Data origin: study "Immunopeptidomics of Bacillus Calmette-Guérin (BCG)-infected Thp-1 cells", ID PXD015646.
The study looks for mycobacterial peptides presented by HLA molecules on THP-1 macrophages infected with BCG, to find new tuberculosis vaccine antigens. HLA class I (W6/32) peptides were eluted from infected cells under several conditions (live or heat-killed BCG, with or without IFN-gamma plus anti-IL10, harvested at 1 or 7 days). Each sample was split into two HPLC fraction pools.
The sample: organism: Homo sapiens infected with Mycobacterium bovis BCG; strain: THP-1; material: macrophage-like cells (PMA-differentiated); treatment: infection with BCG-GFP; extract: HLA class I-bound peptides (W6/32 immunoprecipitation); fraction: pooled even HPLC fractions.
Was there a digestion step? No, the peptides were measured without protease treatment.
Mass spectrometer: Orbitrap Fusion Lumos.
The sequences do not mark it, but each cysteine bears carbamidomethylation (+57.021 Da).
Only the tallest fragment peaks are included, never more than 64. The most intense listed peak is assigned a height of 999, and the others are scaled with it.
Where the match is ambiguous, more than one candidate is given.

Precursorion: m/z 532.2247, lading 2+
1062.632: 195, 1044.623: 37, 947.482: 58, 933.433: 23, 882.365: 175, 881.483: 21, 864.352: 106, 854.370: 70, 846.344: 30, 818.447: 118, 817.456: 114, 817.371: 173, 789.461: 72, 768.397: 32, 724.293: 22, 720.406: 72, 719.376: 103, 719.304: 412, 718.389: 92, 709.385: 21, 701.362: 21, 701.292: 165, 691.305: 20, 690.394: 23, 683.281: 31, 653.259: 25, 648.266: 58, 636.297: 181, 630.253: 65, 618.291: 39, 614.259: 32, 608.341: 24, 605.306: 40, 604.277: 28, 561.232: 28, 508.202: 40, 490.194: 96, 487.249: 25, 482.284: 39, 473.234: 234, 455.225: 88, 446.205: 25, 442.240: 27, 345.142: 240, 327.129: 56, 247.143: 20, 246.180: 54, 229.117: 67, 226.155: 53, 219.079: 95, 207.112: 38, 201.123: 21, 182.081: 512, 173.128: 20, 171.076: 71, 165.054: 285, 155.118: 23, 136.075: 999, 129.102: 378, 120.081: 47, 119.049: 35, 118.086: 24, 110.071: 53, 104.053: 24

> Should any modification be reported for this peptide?
No, there is none to report.

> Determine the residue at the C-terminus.
Y, tyrosine.

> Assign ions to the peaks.
imm M 104.053
imm Y 136.075
y1 182.081
a2 219.079
y2 345.142
b4 490.194
b6-H2O 630.253
b6 648.266
a7 691.305
b7-H2O 701.292
b7 719.304
y7 817.371
a8 854.370
b8-H2O 864.352
b8 882.365

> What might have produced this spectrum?
DMKDGTAYY [confident]